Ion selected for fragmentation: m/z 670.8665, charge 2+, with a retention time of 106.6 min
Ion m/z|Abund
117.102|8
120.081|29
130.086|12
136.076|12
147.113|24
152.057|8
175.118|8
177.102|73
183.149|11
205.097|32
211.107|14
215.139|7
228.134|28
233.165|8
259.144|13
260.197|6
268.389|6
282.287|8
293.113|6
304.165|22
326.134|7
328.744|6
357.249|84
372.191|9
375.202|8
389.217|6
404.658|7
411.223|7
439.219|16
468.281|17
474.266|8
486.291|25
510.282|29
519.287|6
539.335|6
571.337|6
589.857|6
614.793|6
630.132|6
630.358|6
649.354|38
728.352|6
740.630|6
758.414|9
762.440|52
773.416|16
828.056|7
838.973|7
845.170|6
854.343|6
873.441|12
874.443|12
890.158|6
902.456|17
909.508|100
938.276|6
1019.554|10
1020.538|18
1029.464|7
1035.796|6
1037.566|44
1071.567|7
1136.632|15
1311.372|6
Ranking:
#1 GFVQFIYEPIK 99%
Chemical formula: C67H97N13O16
Monoisotopic mass: 1339.7176 Da
Explained intensity: 68%
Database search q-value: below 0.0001
Protein: Elongation factor Tu, chloroplastic (CHLRE_12g516200v5, A8JHX9)
Organism: Chlamydomonas reinhardtii
Neutral mass: 1339.718 Da
Fragment matches: 909.51 -> y7; 357.25 -> y3; 177.10 -> a2; 762.44 -> y6; 1037.57 -> y8; 649.35 -> y5; 205.10 -> b2; 120.08 -> imm(F); 510.28 -> y8-H2O++; 228.13 -> int VQ; 486.29 -> y4; 147.11 -> y1; 304.17 -> b3; 1020.54 -> y8-NH3; 468.28 -> y4-H2O; 1136.63 -> y9; 136.08 -> imm(Y); 130.09 -> y1-NH3; 1019.55 -> y8-H2O; 375.20 -> int FVQ; 260.20 -> y2; 293.11 -> int YE; 389.22 -> int QFI; 519.29 -> y8++

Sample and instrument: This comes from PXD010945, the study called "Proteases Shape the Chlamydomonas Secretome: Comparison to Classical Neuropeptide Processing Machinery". Sample: Chlamydomonas reinhardtii. Conditions of this sample: material: soluble secretome of mating gametes; extract: SDS-PAGE gel slice, tryptic digest. The digestion used trypsin. Instrument = Orbitrap Fusion.